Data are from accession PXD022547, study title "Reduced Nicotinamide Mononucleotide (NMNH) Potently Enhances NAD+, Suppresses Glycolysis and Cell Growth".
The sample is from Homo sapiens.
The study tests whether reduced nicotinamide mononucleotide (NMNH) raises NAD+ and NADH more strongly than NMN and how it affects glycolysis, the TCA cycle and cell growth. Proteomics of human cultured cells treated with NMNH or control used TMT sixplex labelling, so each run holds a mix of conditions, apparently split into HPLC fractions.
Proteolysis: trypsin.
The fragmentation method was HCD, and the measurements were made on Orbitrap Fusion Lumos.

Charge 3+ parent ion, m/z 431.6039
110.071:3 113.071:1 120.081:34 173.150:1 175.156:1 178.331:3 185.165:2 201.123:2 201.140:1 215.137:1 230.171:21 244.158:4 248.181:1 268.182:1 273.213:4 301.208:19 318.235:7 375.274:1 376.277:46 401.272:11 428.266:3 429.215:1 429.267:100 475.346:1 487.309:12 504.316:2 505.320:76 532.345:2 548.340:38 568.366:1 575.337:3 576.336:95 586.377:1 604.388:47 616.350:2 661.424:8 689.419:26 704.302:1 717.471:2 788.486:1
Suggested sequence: (+229.16)-AQFLVEK(+229.16) - 99%
Modifications: a TMT 6/10/11-plex tag on the N-terminus and a TMT 6/10/11-plex tag on K7; Elemental formula: C55[13C]8H103N11[15N]2O15; Mass error: -0.5 ppm; Intensity explained: 93%; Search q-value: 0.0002; Species: Homo sapiens; Neutral mass: 1291.790 Da
Fragment assignments:
mz,ion
376.277,y_1+
505.320,y_2+
604.388,y_3+
717.471,y_4+
301.208,b_1+
429.267,b_2+
576.336,b_3+
689.419,b_4+
788.486,b_5+
487.309,y_2-H2O+
244.158,y_2-H2O++
586.377,y_3-H2O+
273.213,a_1+
401.272,a_2+
548.340,a_3+
661.424,a_4+
120.081,immonium F
230.171,whole tag